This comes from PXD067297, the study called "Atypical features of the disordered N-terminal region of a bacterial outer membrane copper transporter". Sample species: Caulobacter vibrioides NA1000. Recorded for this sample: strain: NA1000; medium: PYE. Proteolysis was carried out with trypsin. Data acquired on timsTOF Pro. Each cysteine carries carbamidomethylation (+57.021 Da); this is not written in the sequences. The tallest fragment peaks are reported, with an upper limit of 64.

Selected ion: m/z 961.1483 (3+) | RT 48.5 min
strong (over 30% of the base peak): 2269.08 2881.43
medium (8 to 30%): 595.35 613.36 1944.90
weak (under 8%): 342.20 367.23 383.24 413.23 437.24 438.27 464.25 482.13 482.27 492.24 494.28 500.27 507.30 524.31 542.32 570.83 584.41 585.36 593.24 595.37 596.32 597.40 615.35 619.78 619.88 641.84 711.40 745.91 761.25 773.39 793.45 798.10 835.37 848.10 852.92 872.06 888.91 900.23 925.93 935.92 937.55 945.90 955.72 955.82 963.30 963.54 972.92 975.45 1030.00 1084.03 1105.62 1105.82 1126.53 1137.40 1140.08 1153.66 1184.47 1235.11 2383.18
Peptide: DLLASLPNIPAPEVPAGEDEHGNLEQR - toss-up
What each peak is: 342.20 is b3 | 413.23 is b4 | 482.27 is b5-18 | 500.27 is b5 | 585.36 is a6 | 595.35 is b6-18 | 613.36 is b6 | 888.91 is y16^2 | 937.55 is b9 | 1105.62 is b11 | 1126.53 is y21-17^2 | 1235.11 is y23^2 | 1944.90 is y18 | 2269.08 is y21 | 2881.43 is parent